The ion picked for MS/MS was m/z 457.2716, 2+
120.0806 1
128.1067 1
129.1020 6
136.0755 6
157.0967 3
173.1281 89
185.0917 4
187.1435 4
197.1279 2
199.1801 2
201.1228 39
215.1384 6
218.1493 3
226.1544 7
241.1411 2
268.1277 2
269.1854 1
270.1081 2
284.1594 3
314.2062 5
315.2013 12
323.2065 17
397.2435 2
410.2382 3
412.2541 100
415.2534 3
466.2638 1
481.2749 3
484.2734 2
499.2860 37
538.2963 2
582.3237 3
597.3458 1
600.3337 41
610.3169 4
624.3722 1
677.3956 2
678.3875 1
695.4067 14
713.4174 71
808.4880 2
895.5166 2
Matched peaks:
218.1493 → y2
315.2013 → y3
412.2541 → y4
499.2860 → y5
600.3337 → y6
713.4174 → y7
201.1228 → b2
314.2062 → b3
415.2534 → b4
481.2749 → y5-H2O
241.1411 → y5-H2O++
582.3237 → y6-H2O
695.4067 → y7-H2O
808.4880 → y8-H2O
397.2435 → b4-H2O
484.2734 → b5-H2O
173.1281 → a2
157.0967 → int SP-CO
185.0917 → int SP
187.1435 → int LT-CO
197.1279 → int LT-H2O
215.1384 → int LT
226.1544 → int PK
323.2065 → int PPK
410.2382 → int SPPK
Best hit: SLLTSPPKA (99%)
Modified residues: none
Chemical formula: C41H72N10O13
Precursor mass error: +0.7 ppm
Protein: E3 ubiquitin-protein ligase TRIP12 (TRIP12, Q14669)
Measured neutral mass: 912.529 Da
Order not shown by the fragments: S1-L2, K8-A9

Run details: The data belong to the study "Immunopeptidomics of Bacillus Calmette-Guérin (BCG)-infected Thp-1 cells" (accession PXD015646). The sample: organism: Homo sapiens infected with Mycobacterium bovis BCG; strain: THP-1; material: macrophage-like cells (PMA-differentiated); treatment: infection with BCG-GFP; extract: HLA class I-bound peptides (W6/32 immunoprecipitation); fraction: pooled even HPLC fractions. Digestion enzyme: none used. Instrument for these spectra: Orbitrap Fusion Lumos.